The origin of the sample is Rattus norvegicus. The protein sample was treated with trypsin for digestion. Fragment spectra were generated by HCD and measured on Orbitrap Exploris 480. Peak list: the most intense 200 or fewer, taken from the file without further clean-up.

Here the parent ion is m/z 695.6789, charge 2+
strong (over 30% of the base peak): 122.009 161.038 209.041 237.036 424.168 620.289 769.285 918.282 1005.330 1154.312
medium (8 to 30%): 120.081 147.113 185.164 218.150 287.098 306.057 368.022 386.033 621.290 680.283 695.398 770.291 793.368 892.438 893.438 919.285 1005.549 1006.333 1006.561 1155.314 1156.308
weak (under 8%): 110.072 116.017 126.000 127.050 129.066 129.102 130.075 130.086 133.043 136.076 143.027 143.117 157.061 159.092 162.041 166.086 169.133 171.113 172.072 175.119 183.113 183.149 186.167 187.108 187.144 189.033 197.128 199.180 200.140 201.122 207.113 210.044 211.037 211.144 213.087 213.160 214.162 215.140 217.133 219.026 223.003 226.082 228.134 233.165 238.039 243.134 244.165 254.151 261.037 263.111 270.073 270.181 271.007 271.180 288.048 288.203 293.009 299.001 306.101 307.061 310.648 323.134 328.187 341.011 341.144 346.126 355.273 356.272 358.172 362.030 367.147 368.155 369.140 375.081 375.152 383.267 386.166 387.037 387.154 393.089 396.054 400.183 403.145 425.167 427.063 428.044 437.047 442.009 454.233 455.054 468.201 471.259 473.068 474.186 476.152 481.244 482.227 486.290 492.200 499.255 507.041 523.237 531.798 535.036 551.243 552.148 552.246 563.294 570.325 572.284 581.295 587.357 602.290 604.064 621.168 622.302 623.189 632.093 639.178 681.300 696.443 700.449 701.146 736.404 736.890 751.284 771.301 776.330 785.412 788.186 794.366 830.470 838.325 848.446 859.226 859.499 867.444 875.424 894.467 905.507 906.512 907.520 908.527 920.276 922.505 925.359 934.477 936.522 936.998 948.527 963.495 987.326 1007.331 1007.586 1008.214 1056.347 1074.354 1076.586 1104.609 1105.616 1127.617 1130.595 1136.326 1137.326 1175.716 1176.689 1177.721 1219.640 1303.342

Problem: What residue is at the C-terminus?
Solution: Lysine (K).

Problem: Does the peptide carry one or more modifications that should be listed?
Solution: Yes, report methylthio (MMTS) blocking on C2, methylthio (MMTS) blocking on C3, methylthio (MMTS) blocking on C5, methylthio (MMTS) blocking on C6 and methylthio (MMTS) blocking on C10.

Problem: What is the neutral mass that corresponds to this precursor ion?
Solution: Neutral mass = 2 × (m/z − 1.00728) = 1389.343 Da.

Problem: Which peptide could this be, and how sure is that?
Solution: SC[Methylthio]C[Methylthio]SC[Methylthio]C[Methylthio]PVGC[Methylthio]AK (confident)

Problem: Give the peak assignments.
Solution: y1 at 147.113; y2 at 218.150; y3 at 367.147; y4 at 424.168; y5 at 523.237; y6 at 620.289; y6^2+ at 310.648; y7 at 769.285; y8 at 918.282; y10 at 1154.312; b2 at 237.036; b3 at 386.033; b4 at 473.068; y1-18 at 129.102; y1-17 at 130.086; y2-18 at 200.140; y2-17 at 201.122; b2-18 at 219.026; b3-18 at 368.022; b4-18 at 455.054; a2 at 209.041; internal-PV-28 at 169.133; internal-PV at 197.128; internal-PVG at 254.151; internal-C[Methylthio]C[Methylthio]-28 at 271.007; internal-C[Methylthio]C[Methylthio] at 299.001; internal-C[Methylthio]PV at 346.126; internal-C[Methylthio]C[Methylthio]P at 396.054; internal-C[Methylthio]PVG at 403.145; internal-PVGC[Methylthio]A at 474.186; a2 iso1 at 210.044; b2 iso1 at 238.039; b3 iso1 at 387.037; y6 iso1 at 621.290; y7 iso1 at 770.291; y7 iso2 at 771.301; y8 iso1 at 919.285; y10 iso1 at 1155.314; y10 iso2 at 1156.308

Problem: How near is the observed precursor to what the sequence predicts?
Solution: The computed m/z is 695.6742; the error is therefore +6.7 ppm.

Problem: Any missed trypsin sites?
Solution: No.

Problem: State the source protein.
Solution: Metallothionein-2 (Mt2, P04355), residues 32 to 43 (shared; other genes: 1).